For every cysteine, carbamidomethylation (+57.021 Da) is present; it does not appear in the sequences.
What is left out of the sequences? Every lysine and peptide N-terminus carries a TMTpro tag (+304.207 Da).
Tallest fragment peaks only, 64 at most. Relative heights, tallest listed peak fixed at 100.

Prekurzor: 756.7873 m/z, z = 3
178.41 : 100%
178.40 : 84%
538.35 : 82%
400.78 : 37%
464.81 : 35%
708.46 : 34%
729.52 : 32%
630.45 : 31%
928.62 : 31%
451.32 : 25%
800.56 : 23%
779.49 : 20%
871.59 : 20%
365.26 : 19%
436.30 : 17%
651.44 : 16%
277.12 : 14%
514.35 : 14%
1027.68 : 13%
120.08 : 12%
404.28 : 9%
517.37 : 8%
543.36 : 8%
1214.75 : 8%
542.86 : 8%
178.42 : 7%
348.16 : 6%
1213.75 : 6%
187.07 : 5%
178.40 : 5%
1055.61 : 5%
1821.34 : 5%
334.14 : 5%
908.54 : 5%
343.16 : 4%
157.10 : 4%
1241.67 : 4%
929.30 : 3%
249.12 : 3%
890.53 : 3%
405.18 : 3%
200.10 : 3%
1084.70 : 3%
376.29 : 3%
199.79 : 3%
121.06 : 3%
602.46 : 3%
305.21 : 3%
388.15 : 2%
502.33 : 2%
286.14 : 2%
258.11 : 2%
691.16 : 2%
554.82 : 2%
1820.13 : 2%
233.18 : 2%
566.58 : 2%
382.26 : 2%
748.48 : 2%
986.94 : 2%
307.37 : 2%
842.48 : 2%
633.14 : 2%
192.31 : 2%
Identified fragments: y1 +K at 451.32, y2 +S at 538.35, y3 +I at 651.44, y4 +G at 708.46, y5 +A at 779.49, y6 +E at 908.54, y7 +F at 1055.61, y9 +GE at 1241.67, b1 +V at 404.28, b2 +L at 517.37, b3 +I at 630.45, b4 +V at 729.52, b5 +A at 800.56, b6 +A at 871.59, b7 +G at 928.62, b8 +V at 1027.68, b9 +G at 1084.70, b10 +E at 1213.75, y6-18 at 890.53, a1 at 376.29, a3 at 602.46, GV internal at 157.10, GE internal at 187.07, AAG internal at 200.10, EF-28 internal at 249.12, EAG internal at 258.11, EF internal at 277.12, VGE internal at 286.14, GEF internal at 334.14, GVGE internal at 343.16, FEA internal at 348.16, FEAG internal at 405.18, F immonium at 120.08, cleaved tag at 305.21, b10 13C at 1214.75
Best hit: VLIVAAGVGEFEAGISK 0.99
PTMs: only the fixed ones; Calculated monoisotopic mass: 2267.3386 Da; Precursor mass error: +0.6 ppm; Matched intensity: 55%; Cleavages seen: 16 of 16; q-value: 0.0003; Specificity: one end was not made by the enzyme; Order not fixed by the main ion series: none

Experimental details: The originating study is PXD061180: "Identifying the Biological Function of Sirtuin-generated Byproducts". The sample derives from Homo sapiens. Sample details: strain: HCT116; material: cell lysate; extract: soluble fraction after 48-58 °C heat gradient; multiplexed treatments: water control, O-acetyl-ADP-ribose, ADP-ribose, nicotinamide, NAD, AMP (1 mM each). The peptides come from proteins digested with trypsin. Fragment spectra were generated by HCD and measured on Orbitrap Fusion Lumos.